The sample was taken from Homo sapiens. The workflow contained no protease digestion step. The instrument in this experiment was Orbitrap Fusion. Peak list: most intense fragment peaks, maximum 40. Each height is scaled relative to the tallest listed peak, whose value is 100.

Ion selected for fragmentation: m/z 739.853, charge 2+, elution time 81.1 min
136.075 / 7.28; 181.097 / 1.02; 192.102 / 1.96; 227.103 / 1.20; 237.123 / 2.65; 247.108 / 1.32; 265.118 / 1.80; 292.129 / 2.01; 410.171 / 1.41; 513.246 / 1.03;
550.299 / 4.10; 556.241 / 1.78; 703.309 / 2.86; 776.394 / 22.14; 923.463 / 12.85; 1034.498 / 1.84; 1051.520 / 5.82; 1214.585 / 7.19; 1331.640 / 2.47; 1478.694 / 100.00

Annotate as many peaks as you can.
550.30 y4; 776.39 y6; 923.46 y7; 1051.52 y8; 1214.59 y9; 265.12 b2; 556.24 b4; 703.31 b5; 1331.64 b10; 1034.50 y8-17; 247.11 b2-18; 410.17 b3-18; 237.12 a2; 1478.69 precursor; 227.10 internal PE; 292.13 internal YQ; 136.08 imm. Y

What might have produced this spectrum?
{"YTYQFPEFRVE": "99%"}

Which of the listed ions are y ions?
y4, y6, y7, y8 and y9.

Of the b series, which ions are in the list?
b2, b4, b5 and b10.

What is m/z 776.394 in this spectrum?
m/z: 776.394 | Ion: y6 | Description: the last 6 residues (PEFRVE), charge 1+

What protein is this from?
RNA-binding protein Musashi homolog 1 (MSI1, O43347), residues 239 to 249.